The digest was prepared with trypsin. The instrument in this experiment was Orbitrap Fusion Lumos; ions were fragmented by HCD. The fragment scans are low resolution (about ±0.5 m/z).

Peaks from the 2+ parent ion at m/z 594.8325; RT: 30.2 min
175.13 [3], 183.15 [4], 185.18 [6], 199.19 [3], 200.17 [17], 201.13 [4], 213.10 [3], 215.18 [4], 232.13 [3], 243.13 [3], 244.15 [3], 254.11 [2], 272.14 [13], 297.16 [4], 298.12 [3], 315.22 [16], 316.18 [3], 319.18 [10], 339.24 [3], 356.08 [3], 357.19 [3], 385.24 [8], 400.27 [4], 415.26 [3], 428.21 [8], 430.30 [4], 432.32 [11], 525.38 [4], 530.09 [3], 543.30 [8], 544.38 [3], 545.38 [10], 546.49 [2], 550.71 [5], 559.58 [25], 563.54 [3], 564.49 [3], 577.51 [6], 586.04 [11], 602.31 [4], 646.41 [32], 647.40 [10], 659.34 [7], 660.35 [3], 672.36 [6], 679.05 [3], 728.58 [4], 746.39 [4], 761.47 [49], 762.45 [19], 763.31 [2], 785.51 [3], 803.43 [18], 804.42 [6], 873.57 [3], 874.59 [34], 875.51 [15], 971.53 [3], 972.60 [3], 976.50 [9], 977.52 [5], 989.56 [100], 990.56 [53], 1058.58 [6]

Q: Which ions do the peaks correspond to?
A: 175.13 [y1 +R]; 232.13 [y2 +G]; 319.18 [y3 +S]; 432.32 [y4 +L]; 545.38 [y5 +I]; 646.41 [y6 +T]; 761.47 [y7 +D]; 874.59 [y8 +I]; 989.56 [y9 +D]; 559.58 [y10²⁺ +K]; 200.17 [b2 +AK]; 315.22 [b3 +D]; 428.21 [b4 +I]; 543.30 [b5 +D]; 272.14 [b5²⁺]; 215.18 [y2-NH3]; 415.26 [y4-NH3]; 971.53 [y9-H2O]; 972.60 [y9-NH3]; 183.15 [b2-NH3]; 297.16 [b3-H2O]; 525.38 [b5-H2O]; 400.27 [a4]; 586.04 [prec-H2O²⁺]; 544.38 [b5 isotope]; 546.49 [y5 isotope]; 647.40 [y6 isotope]; 762.45 [y7 isotope]; 875.51 [y8 isotope]; 990.56 [y9 isotope]

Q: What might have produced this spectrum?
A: AKDIDTILSGR - high

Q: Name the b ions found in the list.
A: b2, b3, b4 and b5.

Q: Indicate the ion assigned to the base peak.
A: m/z 989.56 represents y9, namely the last 9 residues (DIDTILSGR), charge 1+.